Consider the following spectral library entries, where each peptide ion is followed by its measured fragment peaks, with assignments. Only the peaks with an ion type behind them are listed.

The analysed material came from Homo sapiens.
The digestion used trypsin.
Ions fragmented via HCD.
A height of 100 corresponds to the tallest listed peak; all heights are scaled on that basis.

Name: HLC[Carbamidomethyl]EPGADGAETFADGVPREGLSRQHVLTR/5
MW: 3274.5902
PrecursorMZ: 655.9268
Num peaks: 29
244.0938 7 int. GAD
251.1503 9 b(2)
341.1457 19 int. PGAD
383.1708 8 b(7)^2
398.1676 8 int. PGADG
411.1819 8 b(3)
469.1968 9 b(9)^2
516.9631 6 y(13)^3
517.3011 7 y(13)^3 13C
540.2236 57 b(4)
568.9922 71 y(15)^3
583.8409 8 y(10)^2
607.3350 23 y(16)^3
631.0140 67 y(17)^3
676.2811 12 b(6)-H2O
680.0369 66 y(18)^3
694.2973 49 b(6)
713.7194 100 y(19)^3
747.3212 8 b(7)-H2O
756.7336 80 y(20)^3
765.3339 24 b(7)
766.4340 6 y(13)-NH3^2
780.4136 17 y(21)^3
799.4214 32 y(22)^3
837.7644 32 y(23)^3
937.3787 36 b(9)
990.4025 7 b(10)-H2O
1008.4219 17 b(10)
1137.4612 7 b(11)
Conf.: 0.99